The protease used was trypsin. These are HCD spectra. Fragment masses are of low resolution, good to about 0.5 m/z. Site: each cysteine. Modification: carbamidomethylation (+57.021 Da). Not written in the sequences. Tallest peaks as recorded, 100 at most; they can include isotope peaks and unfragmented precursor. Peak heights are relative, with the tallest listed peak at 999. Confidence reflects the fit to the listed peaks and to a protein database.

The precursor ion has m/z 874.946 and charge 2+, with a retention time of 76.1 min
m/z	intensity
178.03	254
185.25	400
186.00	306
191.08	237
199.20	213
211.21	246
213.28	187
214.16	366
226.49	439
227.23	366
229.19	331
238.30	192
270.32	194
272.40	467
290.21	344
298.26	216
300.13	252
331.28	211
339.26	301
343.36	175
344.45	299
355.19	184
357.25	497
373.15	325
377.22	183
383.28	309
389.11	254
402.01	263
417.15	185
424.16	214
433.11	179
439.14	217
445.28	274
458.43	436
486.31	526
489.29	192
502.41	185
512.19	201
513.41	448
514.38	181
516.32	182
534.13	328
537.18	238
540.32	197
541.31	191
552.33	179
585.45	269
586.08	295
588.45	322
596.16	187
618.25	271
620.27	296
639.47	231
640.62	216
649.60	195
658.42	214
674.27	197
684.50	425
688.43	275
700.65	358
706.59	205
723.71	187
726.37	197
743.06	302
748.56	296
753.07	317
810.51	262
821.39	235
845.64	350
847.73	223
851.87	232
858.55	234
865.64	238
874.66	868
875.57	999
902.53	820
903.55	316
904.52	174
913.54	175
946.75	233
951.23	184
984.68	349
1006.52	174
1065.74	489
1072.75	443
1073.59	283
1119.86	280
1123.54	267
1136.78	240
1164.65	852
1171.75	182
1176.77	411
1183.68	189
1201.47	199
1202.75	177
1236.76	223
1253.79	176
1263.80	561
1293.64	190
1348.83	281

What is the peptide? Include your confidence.
FPQIVVYGPQETQDK - 99%

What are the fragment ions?
227.23 b2-18
355.19 b3-18
373.15 b3
486.31 b4
585.45 b5
620.27 y5
684.50 b6
748.56 y6
753.07 y13(2+)
845.64 y7
847.73 b7
902.53 y8
903.55 y8+i
1065.74 y9
1164.65 y10
1263.80 y11

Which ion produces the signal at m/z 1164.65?
The peak at m/z 1164.65 is the ion y10, which here means the last 10 residues (VYGPQETQDK), charge 1+.